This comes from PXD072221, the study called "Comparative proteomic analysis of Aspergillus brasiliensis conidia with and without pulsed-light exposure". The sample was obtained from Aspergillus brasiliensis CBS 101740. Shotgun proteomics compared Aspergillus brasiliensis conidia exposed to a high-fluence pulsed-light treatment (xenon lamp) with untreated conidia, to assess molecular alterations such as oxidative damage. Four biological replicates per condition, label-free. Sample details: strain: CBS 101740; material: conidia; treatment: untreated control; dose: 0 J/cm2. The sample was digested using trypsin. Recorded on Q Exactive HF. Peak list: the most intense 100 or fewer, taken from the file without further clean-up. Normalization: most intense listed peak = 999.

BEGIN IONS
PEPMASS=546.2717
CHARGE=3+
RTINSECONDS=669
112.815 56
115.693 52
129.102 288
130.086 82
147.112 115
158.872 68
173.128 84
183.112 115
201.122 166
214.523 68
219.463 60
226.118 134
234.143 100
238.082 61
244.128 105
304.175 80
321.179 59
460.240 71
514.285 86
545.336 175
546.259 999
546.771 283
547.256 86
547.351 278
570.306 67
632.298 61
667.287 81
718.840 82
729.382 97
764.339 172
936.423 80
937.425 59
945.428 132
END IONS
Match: LSASVDKATPSSGDSSK (fairly confident, 90%)
Mods: none | Mass error: -1.2 ppm | Share of listed intensity explained: 35% | Backbone bonds with an ion: 7 of 16 | Source protein: Rieske domain-containing protein (ASPBRDRAFT_200894, A0A1L9U4J5) | Location: 331-347
Marked peaks: 147.112 = y1 +K; 234.143 = y2 +S; 321.179 = y3 +S; 667.287 = y7; 764.339 = y8 +P; 936.423 = y10 +AT; 718.840 = y15^2; 201.122 = b2 +LS; 129.102 = y1-H2O; 130.086 = y1-NH3; 183.112 = b2-H2O; 173.128 = a2; 244.128 = internal-DK; 937.425 = y10 iso1